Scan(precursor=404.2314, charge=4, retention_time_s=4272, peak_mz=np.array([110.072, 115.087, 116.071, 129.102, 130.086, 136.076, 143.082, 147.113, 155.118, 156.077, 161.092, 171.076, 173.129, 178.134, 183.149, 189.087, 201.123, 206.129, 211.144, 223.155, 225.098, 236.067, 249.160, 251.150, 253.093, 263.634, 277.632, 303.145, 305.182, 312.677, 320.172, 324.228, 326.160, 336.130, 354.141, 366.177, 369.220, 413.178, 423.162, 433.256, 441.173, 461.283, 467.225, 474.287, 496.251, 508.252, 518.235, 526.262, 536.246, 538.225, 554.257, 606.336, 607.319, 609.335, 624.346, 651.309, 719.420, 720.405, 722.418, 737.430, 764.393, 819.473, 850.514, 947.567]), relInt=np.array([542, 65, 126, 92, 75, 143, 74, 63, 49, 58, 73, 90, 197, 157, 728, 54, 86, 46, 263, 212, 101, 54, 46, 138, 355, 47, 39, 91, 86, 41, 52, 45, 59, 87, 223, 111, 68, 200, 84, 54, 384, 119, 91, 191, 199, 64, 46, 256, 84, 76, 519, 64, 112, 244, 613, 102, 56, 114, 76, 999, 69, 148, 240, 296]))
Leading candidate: IYGLTKATVIEMFK
Reliability: 0.60
Alternatives: none close
Measured neutral mass: 1612.896 Da
Ions assigned: y1 147.11; y4 554.26; y4++ 277.63; b9 947.57; b9++ 474.29; y1-H2O 129.10; y1-NH3 130.09; y4-H2O 536.25; a2 249.16; imm. Y 136.08

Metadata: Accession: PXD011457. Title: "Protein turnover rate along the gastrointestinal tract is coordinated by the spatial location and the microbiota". Species: Mus musculus. Recorded for this sample: fraction: SAX fraction pH 11. Peptides were generated by digestion with trypsin. The fragments were produced by HCD.